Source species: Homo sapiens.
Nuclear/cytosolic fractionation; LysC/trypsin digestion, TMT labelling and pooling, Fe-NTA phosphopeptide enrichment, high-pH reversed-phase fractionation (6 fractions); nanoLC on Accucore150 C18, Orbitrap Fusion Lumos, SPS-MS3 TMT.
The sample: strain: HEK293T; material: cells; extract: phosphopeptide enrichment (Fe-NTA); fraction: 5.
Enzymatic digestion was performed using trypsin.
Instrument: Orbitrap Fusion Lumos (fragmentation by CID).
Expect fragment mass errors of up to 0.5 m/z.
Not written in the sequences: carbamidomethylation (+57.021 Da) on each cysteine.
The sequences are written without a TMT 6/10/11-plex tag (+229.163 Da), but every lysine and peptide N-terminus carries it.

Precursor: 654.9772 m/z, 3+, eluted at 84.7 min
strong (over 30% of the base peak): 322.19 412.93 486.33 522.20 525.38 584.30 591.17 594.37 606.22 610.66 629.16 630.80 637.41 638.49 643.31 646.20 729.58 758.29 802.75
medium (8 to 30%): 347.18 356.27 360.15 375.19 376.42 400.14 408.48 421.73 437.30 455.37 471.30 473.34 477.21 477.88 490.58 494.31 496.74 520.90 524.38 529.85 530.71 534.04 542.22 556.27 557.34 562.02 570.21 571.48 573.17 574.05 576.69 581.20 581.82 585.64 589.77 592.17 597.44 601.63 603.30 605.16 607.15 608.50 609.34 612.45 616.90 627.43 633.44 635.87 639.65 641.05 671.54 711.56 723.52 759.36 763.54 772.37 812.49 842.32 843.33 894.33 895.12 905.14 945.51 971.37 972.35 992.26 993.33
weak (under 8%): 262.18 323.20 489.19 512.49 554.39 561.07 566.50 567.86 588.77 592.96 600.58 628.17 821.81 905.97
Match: QNVGTLESFS[+79.9663]PGDFR
Probability correct: 0.98
Modifications: phosphorylation on S10
Elemental formula: C80[13C]4H129N21[15N]O30P
Error: +0.5 ppm
Matched intensity: 24%
Backbone bonds with an ion: 12 of 14
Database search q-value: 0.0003
Organism: Homo sapiens
Ion assignments:
y5: 591.17
b9-H2O²⁺: 594.37
y6: 758.29
b5: 729.58
b7²⁺: 486.33
y2: 322.19
b8²⁺: 529.85
b3: 571.48
b13-H3PO4²⁺: 772.37
y8: 992.26
y8²⁺: 496.74
y6+i: 759.36
y5+i: 592.17
y3: 437.30
y4: 494.31
b14²⁺: 895.12
y8+i: 993.33
b9²⁺: 603.30
y9-H3PO4²⁺: 512.49
b4: 628.17
b3-NH3: 554.39
y9²⁺: 561.07